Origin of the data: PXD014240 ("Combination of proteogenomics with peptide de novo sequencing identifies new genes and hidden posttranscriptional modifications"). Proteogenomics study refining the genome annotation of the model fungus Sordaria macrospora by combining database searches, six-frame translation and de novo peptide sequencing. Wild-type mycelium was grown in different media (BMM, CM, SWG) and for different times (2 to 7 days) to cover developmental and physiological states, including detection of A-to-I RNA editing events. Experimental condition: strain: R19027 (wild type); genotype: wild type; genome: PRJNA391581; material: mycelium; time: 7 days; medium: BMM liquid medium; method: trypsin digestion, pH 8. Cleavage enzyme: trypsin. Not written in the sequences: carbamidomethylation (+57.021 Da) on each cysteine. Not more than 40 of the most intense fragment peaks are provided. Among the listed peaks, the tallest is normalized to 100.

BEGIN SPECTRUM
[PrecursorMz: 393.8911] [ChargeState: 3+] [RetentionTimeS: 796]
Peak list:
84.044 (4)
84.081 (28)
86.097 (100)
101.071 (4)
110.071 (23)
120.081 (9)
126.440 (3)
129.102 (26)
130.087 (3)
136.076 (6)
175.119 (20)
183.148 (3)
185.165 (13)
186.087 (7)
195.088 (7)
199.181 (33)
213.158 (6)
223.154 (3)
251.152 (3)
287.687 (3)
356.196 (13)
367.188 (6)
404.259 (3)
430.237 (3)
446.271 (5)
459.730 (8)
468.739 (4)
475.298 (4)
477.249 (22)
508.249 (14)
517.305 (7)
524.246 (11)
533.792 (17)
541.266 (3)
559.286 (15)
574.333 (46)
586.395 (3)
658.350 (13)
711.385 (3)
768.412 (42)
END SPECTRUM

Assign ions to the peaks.
  175.12 y1 +R
  446.27 y4 +SIA
  517.31 y5 +A
  574.33 y6 +G
  711.39 y7 +H
  356.20 y7++
  768.41 y8 +G
  477.25 y10++ +GQ
  533.79 y11++ +L
  468.74 y10-NH3++
  199.18 a2
  186.09 internal-GQ
  195.09 internal-GH
  84.04 immonium Q-NH3
  86.10 immonium L/I
  101.07 immonium Q
  110.07 immonium H

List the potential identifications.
{"LLGQGHGASIAR": "firm"}

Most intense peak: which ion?
Identity of m/z 86.097: immonium L/I - the immonium ion of leucine or isoleucine.

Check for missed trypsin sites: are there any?
Missed sites: 0.

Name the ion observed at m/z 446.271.
The ion at m/z 446.271 is y4, corresponding to the last 4 residues (SIAR), charge 1+.

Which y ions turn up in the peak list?
y1, y4, y5, y6, y7, y8, y10 and y11.